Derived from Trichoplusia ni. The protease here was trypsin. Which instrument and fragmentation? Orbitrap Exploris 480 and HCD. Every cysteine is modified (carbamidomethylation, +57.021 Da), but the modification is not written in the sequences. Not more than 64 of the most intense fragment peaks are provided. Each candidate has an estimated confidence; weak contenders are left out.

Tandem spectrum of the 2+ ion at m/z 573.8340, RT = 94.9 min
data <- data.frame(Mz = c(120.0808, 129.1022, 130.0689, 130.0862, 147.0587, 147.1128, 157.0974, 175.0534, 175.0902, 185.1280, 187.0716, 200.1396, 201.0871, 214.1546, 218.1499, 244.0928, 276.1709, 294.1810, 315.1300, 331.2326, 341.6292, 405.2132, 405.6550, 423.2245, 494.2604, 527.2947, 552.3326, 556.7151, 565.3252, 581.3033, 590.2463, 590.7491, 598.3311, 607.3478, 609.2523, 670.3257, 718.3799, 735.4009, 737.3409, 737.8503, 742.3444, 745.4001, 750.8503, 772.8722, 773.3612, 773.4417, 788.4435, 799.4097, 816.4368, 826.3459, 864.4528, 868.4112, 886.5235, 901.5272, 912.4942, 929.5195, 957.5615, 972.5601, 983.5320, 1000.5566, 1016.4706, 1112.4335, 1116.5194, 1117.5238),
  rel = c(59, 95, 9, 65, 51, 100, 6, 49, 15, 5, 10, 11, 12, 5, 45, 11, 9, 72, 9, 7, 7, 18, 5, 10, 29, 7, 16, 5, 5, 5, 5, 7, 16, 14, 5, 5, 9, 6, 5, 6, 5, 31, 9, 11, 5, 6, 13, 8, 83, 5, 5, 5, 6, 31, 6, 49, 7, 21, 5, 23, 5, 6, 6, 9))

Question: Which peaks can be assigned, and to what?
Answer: 147.1128 (y1); 218.1499 (y2); 331.2326 (y3); 735.4009 (y7); 157.0974 (b1); 527.2947 (b4); 598.3311 (b5); 745.4001 (b6); 816.4368 (b7); 929.5195 (b8); 1000.5566 (b9); 130.0862 (y1-NH3); 200.1396 (y2-H2O); 718.3799 (y7-NH3); 972.5601 (y9-H2O); 581.3033 (b5-NH3); 799.4097 (b7-NH3); 912.4942 (b8-NH3); 983.5320 (b9-NH3); 129.1022 (a1); 788.4435 (a7); 901.5272 (a8); 565.3252 (prec-NH3^2+); 185.1280 (AL internal); 187.0716 (DA internal); 120.0808 (imm. F)

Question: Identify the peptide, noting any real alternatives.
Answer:
  [+43.0058]-LVRDAFALAK (0.90)

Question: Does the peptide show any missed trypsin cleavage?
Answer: Cleavage did not occur after R3; the total is 1.

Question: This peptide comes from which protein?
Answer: 26S proteasome regulatory subunit 6A-B (LOC113504711, A0A7E5WRJ3), residues 256 to 265.

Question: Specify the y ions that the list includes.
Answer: y1, y2, y3 and y7.

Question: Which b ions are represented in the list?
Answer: b1, b4, b5, b6, b7, b8 and b9.